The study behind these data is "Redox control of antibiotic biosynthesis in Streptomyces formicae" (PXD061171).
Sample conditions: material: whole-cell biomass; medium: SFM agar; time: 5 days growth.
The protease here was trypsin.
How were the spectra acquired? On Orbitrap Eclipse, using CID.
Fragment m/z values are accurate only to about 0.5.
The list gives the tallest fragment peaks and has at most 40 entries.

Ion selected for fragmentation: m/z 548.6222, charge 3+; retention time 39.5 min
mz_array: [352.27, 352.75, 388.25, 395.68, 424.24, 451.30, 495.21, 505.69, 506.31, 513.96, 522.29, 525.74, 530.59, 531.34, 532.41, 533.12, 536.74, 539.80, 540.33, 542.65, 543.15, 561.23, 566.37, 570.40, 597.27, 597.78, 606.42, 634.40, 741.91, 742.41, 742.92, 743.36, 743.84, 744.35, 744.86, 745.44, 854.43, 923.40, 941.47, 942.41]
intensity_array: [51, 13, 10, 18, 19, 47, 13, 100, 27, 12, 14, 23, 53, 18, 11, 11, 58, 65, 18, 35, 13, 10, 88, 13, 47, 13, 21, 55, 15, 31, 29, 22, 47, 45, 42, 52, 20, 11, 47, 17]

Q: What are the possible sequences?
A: (+304.21)-AEEYGSHDK(+304.21) (confidence 99%)

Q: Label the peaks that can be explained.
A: y1 451.30, y2 566.37, y3^2 352.27, y4^2 395.68, y5^2 424.24, y6^2 505.69, y7^2 570.40, b3 634.40, b5 854.43, b6 941.47, b7^2 539.80, b8^2 597.27, a3 606.42, precursor-H2O^3 542.65, b6 iso1 942.41

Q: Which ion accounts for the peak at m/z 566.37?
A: That peak, m/z 566.37, is y2: the last 2 residues (DK), charge 1+.

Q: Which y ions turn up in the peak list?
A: y1, y2, y3, y4, y5, y6 and y7.

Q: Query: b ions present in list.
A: b3, b5, b6, b7 and b8.